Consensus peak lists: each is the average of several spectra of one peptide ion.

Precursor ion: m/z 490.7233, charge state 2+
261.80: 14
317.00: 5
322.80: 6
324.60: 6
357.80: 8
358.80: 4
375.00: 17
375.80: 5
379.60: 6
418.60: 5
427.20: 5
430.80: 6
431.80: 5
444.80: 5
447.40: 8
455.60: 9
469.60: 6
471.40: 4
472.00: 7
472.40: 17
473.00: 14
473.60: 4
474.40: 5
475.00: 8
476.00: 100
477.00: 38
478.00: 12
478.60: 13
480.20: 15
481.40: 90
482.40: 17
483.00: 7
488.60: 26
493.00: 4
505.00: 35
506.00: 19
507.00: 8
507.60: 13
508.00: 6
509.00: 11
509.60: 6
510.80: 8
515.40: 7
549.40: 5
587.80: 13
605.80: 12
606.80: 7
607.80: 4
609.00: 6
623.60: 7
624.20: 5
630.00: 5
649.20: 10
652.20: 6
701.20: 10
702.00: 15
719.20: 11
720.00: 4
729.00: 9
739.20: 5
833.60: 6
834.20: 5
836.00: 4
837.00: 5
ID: Q[Gln->pyro-Glu]MDFTLDK, probable
Mods: cyclisation to pyroglutamate on Q1
Calculated monoisotopic mass: 979.4321 Da
Backbone bonds with an ion: 5 of 7
Order not fixed by the main ion series: Q1-D3
Fragment assignments: 476.00 is y4, 481.40 is prec-H2O++, 477.00 is y4 isotope, 505.00 is b4, 375.00 is y3, 702.00 is b6-NH3, 261.80 is y2, 605.80 is b5, 719.20 is b6, 701.20 is b6-H2O, 357.80 is b3, 834.20 is b7

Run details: The biological material was derived from Danio rerio. The fragmentation method was CID. The fragment scans are low resolution (about ±0.5 m/z).